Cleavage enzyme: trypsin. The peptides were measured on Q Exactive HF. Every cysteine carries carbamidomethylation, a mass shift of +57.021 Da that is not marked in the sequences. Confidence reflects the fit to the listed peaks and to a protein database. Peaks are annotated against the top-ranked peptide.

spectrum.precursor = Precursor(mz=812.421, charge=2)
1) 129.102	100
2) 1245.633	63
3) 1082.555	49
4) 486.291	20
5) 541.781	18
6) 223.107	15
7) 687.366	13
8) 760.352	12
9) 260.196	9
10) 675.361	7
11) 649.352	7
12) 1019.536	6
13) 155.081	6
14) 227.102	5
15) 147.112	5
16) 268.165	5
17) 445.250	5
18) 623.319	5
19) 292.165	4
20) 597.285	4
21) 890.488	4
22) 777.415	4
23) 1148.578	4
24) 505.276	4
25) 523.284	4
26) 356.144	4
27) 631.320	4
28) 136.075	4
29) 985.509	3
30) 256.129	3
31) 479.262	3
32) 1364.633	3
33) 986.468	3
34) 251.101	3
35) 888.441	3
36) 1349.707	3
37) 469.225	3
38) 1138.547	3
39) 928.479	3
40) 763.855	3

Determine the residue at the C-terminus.
Lysine [K].

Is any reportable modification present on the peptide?
Nope.

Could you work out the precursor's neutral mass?
The value is 1622.827 Da, the product of (m/z − 1.00728) and 2.

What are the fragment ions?
147.112: y1 +K; 260.196: y2 +L; 486.291: y4 +PE; 649.352: y5 +Y; 777.415: y6 +Q; 890.488: y7 +I; 1019.536: y8 +E; 1148.578: y9 +E; 1245.633: y10 +P; 623.319: y10++; 687.366: y11++ +K; 251.101: b2 +SY; 1138.547: b9; 1364.633: b11 +PE; 129.102: y1-H2O; 223.107: a2; 356.144: int(PEE); 469.225: int(PEEI); 597.285: int(PEEIQ); 760.352: int(PEEIQY); 136.075: imm Y

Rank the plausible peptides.
SYKPEEIQYPELK
Confidence in the match: 99%

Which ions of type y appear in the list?
y1, y2, y4, y5, y6, y7, y8, y9, y10 and y11.